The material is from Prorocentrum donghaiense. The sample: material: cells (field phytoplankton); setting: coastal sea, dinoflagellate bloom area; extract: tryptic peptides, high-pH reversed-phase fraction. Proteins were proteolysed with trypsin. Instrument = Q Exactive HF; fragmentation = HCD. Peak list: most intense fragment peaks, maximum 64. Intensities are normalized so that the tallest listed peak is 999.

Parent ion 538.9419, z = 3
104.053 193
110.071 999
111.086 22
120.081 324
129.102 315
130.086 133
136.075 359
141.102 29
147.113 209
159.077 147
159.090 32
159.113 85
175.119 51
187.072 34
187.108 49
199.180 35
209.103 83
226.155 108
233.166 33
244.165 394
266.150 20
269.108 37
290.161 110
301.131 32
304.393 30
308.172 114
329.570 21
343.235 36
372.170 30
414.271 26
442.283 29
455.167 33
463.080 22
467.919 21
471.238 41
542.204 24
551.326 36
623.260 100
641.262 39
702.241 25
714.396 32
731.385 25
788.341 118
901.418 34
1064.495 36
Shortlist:
- DAMHSVFLYHAVPK	0.99
Elemental formula: C75H111N19O19S
Backbone bonds with an ion: 11 of 13
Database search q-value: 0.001
Observed mass: 1613.804 Da
Peak labels: 104.05: imm. M, 110.07: imm. H, 120.08: imm. F, 129.10: y1-H2O, 130.09: y1-NH3, 136.08: imm. Y, 147.11: y1, 159.08: a2, 159.11: SV-CO internal, 187.07: b2, 187.11: SV internal, 209.10: HA internal, 226.16: y2-H2O, 244.17: y2, 269.11: MH internal, 301.13: YH internal, 308.17: HAV internal, 343.24: y3, 414.27: y4, 455.17: b4, 471.24: HSVF internal, 542.20: b5, 551.33: y5, 623.26: b6-H2O, 641.26: b6, 714.40: y6, 788.34: b7, 901.42: b8, 1064.50: b9